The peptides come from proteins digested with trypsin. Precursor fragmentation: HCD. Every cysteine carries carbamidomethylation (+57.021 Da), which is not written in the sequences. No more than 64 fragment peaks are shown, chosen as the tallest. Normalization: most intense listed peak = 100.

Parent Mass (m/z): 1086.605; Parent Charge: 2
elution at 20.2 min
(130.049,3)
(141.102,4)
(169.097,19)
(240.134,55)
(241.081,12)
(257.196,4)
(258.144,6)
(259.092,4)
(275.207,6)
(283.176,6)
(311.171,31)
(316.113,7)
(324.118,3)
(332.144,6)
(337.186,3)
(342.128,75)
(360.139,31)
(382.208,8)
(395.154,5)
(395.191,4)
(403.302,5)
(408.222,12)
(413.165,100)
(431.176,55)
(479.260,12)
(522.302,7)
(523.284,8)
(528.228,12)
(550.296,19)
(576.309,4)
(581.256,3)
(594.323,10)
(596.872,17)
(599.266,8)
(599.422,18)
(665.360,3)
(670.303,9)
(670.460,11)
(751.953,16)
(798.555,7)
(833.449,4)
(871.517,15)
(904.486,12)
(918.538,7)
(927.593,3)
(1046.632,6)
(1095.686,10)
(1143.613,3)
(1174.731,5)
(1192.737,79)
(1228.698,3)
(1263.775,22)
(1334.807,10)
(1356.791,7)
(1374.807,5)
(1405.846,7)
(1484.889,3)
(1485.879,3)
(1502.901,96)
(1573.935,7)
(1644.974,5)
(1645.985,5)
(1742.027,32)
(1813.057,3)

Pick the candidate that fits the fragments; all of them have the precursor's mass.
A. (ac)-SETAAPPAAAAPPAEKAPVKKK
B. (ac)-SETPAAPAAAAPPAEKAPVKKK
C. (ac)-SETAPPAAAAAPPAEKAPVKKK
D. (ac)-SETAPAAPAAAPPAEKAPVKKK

Candidate D: (ac)-SETAPAAPAAAPPAEKAPVKKK. Tally of matched b and y ions: 21 for A, 20 for B, 21 for C and 26 for D.

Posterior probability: 0.99
What each peak is:
  413.165 b(4)-H2O
  1502.901 y(15)
  1192.737 y(11)
  342.128 b(3)-H2O
  431.176 b(4)
  240.134 int. APA
  1742.027 y(18)
  360.139 b(3)
  311.171 int. APAA
  1263.775 y(12)
  169.097 int. AP
  599.422 y(5)
  596.872 y(11) 2+
  751.953 y(15) 2+
  871.517 y(18) 2+
  528.228 b(5)
  479.260 int. PAAPAA
  408.222 int. PAAPA
  241.081 b(2)-H2O
  670.460 y(6)
  1334.807 y(13)
  1095.686 y(10)
  594.323 int. PPAEKA
  670.303 b(7)
  599.266 b(6)
  523.284 int. PPAEK
  1573.935 y(16)
  1405.846 y(14)
  798.555 y(7)
  258.144 int. EK
  332.144 a(3)
  275.207 y(2)
  1645.985 y(17) isotope
  1174.731 y(11)-H2O
  1644.974 y(17)
  403.302 y(3)
  141.102 int. AP-CO
  259.092 b(2)
  395.191 int. PPAE
  257.196 y(2)-H2O
  337.186 int. PAAP
  1813.057 y(19)
  1485.879 y(15)-NH3
  581.256 b(6)-H2O
  927.593 y(8)
  130.049 b(1)
  1484.889 y(15)-H2O